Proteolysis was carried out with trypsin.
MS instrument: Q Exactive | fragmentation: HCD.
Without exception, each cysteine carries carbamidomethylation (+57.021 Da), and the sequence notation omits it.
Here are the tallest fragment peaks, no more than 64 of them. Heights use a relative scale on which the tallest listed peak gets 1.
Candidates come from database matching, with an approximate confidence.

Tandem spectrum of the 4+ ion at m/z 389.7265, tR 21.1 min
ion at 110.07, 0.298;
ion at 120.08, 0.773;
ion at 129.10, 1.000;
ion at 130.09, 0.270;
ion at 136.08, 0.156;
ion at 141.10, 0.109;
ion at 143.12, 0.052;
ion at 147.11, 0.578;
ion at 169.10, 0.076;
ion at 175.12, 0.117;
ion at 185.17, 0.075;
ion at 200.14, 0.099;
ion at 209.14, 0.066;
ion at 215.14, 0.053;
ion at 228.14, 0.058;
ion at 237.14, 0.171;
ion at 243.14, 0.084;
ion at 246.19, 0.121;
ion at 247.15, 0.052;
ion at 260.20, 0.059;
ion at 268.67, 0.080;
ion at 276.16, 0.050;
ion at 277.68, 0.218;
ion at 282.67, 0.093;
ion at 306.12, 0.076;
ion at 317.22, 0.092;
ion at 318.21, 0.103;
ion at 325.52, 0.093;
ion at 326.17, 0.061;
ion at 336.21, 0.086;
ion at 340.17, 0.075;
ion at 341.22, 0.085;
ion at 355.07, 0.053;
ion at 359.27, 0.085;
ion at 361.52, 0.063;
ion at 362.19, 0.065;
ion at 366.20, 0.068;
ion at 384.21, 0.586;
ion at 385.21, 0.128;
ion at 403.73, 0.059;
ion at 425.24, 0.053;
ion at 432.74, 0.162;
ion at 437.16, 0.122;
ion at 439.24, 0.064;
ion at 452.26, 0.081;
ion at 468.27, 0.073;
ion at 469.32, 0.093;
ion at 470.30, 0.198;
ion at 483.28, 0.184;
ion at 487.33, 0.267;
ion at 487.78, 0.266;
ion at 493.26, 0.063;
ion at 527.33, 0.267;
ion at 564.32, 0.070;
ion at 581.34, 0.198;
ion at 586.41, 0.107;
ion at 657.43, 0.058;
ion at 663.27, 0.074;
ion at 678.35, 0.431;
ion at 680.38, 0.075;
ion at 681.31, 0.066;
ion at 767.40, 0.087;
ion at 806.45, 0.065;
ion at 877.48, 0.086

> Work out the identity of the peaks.
  110.07 imm(H)
  120.08 imm(F)
  129.10 y1-H2O
  130.09 y1-NH3
  141.10 int(PA-CO)
  147.11 y1
  169.10 int(PA)
  200.14 int(AK)
  209.14 int(VH-CO)
  237.14 int(VH)
  247.15 b2
  282.67 b5-H2O++
  325.52 y9+++
  336.21 int(VHV)
  366.20 b3-H2O
  384.21 b3
  403.73 y7++
  452.26 y4
  483.28 b4
  487.78 y9++
  581.34 b11++
  678.35 y6
  806.45 y7
  877.48 y8

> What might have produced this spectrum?
FVHVVPAKPEGTFK
Reliability: 99%